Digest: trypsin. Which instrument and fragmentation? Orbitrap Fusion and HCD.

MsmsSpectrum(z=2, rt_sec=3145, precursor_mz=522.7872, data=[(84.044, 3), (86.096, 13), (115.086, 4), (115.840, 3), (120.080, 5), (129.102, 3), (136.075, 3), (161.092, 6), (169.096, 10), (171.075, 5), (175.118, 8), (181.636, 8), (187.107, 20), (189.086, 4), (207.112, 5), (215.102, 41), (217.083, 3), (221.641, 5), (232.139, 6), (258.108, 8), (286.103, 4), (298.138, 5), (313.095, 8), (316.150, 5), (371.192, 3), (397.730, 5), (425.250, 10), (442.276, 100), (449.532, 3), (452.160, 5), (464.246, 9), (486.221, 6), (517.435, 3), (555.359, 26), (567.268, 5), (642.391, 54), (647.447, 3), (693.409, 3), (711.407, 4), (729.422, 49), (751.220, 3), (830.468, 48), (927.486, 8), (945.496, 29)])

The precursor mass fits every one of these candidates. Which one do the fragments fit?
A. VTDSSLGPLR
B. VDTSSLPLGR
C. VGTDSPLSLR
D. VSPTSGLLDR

Answer: B (VDTSSLPLGR). Per candidate, the matched b and y ions number 7 for A, 10 for B, 2 for C and 3 for D.

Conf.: 99%
Assigned peaks:
m/z 175.12: y1
m/z 232.14: y2
m/z 442.28: y4
m/z 555.36: y5
m/z 642.39: y6
m/z 729.42: y7
m/z 830.47: y8
m/z 945.50: y9
m/z 215.10: b2
m/z 316.15: b3
m/z 425.25: y4-NH3
m/z 711.41: y7-H2O
m/z 927.49: y9-H2O
m/z 464.25: y9-H2O++
m/z 298.14: b3-H2O
m/z 187.11: a2
m/z 161.09: internal TS-CO
m/z 171.08: internal TS-H2O
m/z 189.09: internal TS
m/z 217.08: internal DT
m/z 86.10: imm(L/I)